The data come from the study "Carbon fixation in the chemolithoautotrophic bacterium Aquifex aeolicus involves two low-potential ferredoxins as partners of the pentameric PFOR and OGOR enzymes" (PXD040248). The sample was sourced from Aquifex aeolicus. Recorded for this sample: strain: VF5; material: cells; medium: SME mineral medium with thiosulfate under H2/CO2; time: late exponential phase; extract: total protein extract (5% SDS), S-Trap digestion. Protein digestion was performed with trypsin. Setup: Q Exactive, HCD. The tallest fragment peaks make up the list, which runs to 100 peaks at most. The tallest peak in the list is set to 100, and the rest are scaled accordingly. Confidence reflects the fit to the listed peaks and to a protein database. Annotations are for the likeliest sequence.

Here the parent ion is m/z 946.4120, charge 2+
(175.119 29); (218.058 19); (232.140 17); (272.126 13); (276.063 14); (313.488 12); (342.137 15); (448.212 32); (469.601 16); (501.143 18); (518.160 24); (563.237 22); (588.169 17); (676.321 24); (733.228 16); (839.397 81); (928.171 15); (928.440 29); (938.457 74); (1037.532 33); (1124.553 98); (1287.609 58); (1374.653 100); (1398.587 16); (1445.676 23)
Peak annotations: y12 at 1374.653, y10 at 1124.553, y7 at 839.397, y8 at 938.457, y11 at 1287.609, y9 at 1037.532, y4 at 448.212, y1 at 175.119, b5 at 518.160, y6 at 676.321, y13 at 1445.676, y5 at 563.237, b2 at 218.058, b5-NH3 at 501.143, b6-NH3 at 588.169, y2 at 232.140, int C[+57.0215]D at 276.063
Suggested sequence: GC[+57.0215]DNASYSVVYLDSEGR, probability 99%
Calculated mass: 1890.8054 Da
Precursor error: +2.1 ppm
Matched intensity: 84%
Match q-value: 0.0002
Protein: Phosphoglycerate mutase (pgmA, O67797)
Residues: 173-189
Measured neutral mass: 1890.809 Da
Specificity: one end was not made by the enzyme